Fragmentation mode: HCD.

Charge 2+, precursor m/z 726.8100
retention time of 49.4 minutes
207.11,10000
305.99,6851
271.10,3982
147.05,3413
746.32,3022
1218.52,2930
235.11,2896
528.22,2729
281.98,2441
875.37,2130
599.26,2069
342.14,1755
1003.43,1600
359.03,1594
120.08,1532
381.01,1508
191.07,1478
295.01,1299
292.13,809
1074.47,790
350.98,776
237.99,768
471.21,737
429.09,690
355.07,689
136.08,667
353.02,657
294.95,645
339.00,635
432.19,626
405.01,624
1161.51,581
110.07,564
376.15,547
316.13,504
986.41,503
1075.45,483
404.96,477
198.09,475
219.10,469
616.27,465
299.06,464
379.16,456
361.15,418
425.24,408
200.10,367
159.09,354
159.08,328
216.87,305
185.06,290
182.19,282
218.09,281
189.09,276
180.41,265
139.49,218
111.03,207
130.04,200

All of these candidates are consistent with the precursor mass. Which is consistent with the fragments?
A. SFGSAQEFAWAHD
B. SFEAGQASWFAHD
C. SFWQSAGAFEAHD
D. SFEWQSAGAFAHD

Answer: A

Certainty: almost certain
Explained peaks:
immonium H 110.07
immonium F 120.08
internal SA 159.08
immonium W 159.09
internal AQ 200.10
a2 207.11
b2 235.11
y2 271.10
b3 292.13
y3 342.14
b4-H2O 361.15
b4 379.16
b5-H2O 432.19
y4 528.22
y5 599.26
y6 746.32
y7 875.37
y8-NH3 986.41
y8 1003.43
y9 1074.47
y10 1161.51
y11 1218.52